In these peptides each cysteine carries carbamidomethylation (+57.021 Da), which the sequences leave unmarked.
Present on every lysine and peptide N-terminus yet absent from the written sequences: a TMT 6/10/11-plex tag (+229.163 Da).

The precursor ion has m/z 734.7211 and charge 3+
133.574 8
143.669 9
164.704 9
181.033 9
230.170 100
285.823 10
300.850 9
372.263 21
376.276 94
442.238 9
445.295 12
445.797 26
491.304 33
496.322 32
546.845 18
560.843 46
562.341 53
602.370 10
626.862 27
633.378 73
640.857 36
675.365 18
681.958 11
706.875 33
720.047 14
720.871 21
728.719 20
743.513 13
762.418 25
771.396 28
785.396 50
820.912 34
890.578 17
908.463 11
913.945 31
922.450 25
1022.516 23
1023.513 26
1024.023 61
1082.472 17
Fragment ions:
376.276 y1 +K
491.304 y2 +D
562.341 y3 +A
633.378 y4 +A
762.418 y5 +E
922.450 y6 +C
1082.472 y7 +C
743.513 b3 +KGV
372.263 b3^2
890.578 b4 +F
445.797 b4^2
496.322 b5^2 +T
560.843 b6^2 +E
640.857 b7^2 +C
720.871 b8^2 +C
785.396 b9^2 +E
820.912 b10^2 +A
913.945 b12^2 +AD
728.719 precursor-18^3
230.170 tag ion
Rank 1: KGVFTECCEAADK (confidence 0.99)
Precursor mass error: -0.7 ppm | Intensity explained: 68% | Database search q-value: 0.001 | Organism: Felis catus | Observed mass: 2201.141 Da | Cleavage: one end was not made by the enzyme | Stretches of unproven order: K1-V3

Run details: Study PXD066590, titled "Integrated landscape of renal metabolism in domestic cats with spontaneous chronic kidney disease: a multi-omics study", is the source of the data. The sample analysed here came from Felis catus. The peptides result from digestion with trypsin. The data come from Orbitrap Fusion Lumos.